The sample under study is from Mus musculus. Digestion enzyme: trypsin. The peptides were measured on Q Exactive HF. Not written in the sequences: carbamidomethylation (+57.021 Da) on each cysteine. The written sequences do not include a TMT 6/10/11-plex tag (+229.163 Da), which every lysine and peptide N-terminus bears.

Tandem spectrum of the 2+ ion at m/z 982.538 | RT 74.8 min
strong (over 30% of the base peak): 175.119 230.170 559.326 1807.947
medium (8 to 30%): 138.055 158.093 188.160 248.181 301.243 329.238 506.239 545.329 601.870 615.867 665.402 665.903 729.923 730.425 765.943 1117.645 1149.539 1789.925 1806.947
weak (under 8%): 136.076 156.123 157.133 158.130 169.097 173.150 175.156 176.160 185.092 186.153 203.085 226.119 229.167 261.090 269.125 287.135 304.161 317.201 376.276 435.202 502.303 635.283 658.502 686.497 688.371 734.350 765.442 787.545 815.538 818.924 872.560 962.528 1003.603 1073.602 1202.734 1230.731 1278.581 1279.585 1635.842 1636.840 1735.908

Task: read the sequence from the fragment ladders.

For precursor m/z 982.538 and charge 2+: neutral mass 1963.061 Da.

y series (read from the C-terminus; start 19.018, water plus a proton):
y1 175.119: +156.101 = R
y2 304.161: +129.042 = E
y3 435.202: +131.041 = M
y4 506.239: +71.037 = A
y5 635.283: +129.044 = E
y6 734.350: +99.067 = V
y 1149.539: +415.189 = unidentified residues
y 1278.581: +129.042 = E
y 1635.842: +357.261 = K(+229.16)
Subtracting the last y ion from MH+: 328.23 = V with the terminal +229.16

For the b series, read from the N-terminus and start from a proton (1.007):
b1 329.238: +328.231 = V with the terminal +229.16
b2 686.497: +357.259 = K(+229.16)
b3 815.538: +129.041 = E
b4 872.560: +57.022 = G
b5 1003.603: +131.043 = M
b6 1117.645: +114.042 = N
b7 1230.731: +113.086 = L/I

The matching peptide is VKEGMNIVEAMER; 1963.064 Da is its calculated mass. The mass differences alone cannot distinguish L from I.

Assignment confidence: 99%
Peak annotations: 175.119 [y1], 304.161 [y2], 435.202 [y3], 506.239 [y4], 635.283 [y5], 734.350 [y6], 1149.539 [y10], 1278.581 [y11], 1635.842 [y12], 329.238 [b1], 686.497 [b2], 815.538 [b3], 872.560 [b4], 1003.603 [b5], 1117.645 [b6], 559.326 [b6++], 1230.731 [b7], 615.867 [b7++], 665.402 [b8++], 729.923 [b9++], 765.442 [b10++], 158.093 [y1-NH3], 287.135 [y2-NH3], 301.243 [a1], 658.502 [a2], 787.545 [a3], 1202.734 [a7], 203.085 [internal-AM], 261.090 [internal-ME], 230.170 [intact tag], 665.903 [b8++ iso1], 730.425 [b9++ iso1], 765.943 [b10++ iso1], 1279.585 [y11 iso1], 1636.840 [y12 iso1]